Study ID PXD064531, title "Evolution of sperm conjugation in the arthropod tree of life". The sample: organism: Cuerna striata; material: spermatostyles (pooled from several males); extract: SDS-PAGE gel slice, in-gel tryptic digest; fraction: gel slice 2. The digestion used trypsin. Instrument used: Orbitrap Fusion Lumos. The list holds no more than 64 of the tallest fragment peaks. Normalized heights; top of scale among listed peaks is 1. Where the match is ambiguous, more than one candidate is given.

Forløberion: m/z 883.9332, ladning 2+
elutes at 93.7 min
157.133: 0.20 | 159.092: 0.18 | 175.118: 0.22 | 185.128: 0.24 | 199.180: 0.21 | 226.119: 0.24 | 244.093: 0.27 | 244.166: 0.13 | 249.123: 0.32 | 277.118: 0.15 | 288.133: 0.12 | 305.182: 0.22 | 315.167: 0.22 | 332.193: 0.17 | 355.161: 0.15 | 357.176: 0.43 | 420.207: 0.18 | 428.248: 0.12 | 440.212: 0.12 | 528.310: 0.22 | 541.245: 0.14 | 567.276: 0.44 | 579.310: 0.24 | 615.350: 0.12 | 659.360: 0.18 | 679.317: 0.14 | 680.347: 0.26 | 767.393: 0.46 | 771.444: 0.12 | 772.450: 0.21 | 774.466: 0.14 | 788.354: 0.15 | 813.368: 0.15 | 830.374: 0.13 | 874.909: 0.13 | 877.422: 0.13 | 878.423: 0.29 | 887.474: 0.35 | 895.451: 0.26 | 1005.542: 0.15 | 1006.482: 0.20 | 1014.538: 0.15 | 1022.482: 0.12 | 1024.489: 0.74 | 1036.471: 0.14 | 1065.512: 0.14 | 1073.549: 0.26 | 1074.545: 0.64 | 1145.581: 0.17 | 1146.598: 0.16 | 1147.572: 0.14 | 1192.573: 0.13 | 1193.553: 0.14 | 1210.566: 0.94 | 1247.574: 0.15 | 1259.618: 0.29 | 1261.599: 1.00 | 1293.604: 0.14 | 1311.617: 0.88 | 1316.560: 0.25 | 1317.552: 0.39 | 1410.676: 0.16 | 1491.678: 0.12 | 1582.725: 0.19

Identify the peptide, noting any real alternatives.
LAGDVTWEQSLFDSAK (0.99)

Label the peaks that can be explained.
305.182 -> y3, 420.207 -> y4, 567.276 -> y5, 767.393 -> y7, 895.451 -> y8, 1024.489 -> y9, 1210.566 -> y10, 1311.617 -> y11, 1410.676 -> y12, 1582.725 -> y14, 185.128 -> b2, 357.176 -> b4, 878.423 -> y8-NH3, 1006.482 -> y9-H2O, 1192.573 -> y10-H2O, 1193.553 -> y10-NH3, 1293.604 -> y11-H2O, 157.133 -> a2, 244.093 -> int. AGD, 288.133 -> int. TW, 159.092 -> imm. W

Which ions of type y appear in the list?
y3, y4, y5, y7, y8, y9, y10, y11, y12 and y14.

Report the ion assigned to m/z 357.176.
The ion observed at m/z 357.176 is b4. It represents the first 4 residues (LAGD), charge 1+.

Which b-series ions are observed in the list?
b2 and b4.